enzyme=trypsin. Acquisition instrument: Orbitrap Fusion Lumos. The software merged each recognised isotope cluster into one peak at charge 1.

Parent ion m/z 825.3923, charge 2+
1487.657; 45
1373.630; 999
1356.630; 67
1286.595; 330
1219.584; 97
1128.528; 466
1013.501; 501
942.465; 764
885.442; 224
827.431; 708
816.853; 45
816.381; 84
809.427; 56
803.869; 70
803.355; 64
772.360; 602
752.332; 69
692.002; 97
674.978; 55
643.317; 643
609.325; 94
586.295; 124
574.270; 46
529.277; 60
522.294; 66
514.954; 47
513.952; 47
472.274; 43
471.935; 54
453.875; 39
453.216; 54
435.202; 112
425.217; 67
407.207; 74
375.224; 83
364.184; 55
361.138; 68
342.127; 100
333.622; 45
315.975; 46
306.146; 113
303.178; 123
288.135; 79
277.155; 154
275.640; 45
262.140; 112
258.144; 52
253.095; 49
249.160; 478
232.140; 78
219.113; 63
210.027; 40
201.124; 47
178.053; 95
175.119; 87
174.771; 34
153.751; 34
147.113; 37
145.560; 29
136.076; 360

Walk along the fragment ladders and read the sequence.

Given a precursor m/z of 825.3923 and a charge of 2+, the neutral mass equals 1648.770 Da.

The y ions, taken from the C-terminus, build up from water plus a proton (19.018):
y1 175.119: +156.101 = R
y2 232.140: +57.021 = G
y3 303.178: +71.038 = A
y5 529.277: +226.099 = possibly E + P (order not shown)
y6 586.295: +57.018 = G
y7 643.317: +57.022 = G
y8 772.360: +129.043 = E
y9 885.442: +113.082 = L/I
y10 942.465: +57.023 = G
y11 1013.501: +71.036 = A
y12 1128.528: +115.027 = D
y14 1286.595: +158.067 = possibly A + S, or G + T (order not shown)
y15 1373.630: +87.035 = S
Step from the final y ion to the whole peptide (MH+): 276.15 = possibly L/I + Y (order not shown)

b-ion ladder, read starting at the N-terminus, from a single proton (1.007):
b2 277.155: +276.148 = possibly L/I + Y (order not shown)
b3 364.184: +87.029 = S

What the steps support is [gap 276.148]S[gap 158.067]DAGLEGG[gap 226.099]AGR; they leave the rest open. Mass does not tell L from I, so L stands for either.

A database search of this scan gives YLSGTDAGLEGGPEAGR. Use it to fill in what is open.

276.148 Da is YL, whose residues add up to 276.147.
158.067 Da is GT, whose residues add up to 158.069.
226.099 Da is PE, whose residues add up to 226.095.
The peptide's calculated mass is 1648.769 Da.

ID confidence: 99%
Peak annotations: 136.076 -> imm. Y, 175.119 -> y1, 201.124 -> internal LS, 232.140 -> y2, 249.160 -> a2, 258.144 -> internal LSG, 277.155 -> b2, 303.178 -> y3, 361.138 -> internal SGTD, 364.184 -> b3, 529.277 -> y5, 586.295 -> y6, 643.317 -> y7, 772.360 -> y8, 816.381 -> p-H2O 2+, 885.442 -> y9, 942.465 -> y10, 1013.501 -> y11, 1128.528 -> y12, 1286.595 -> y14, 1373.630 -> y15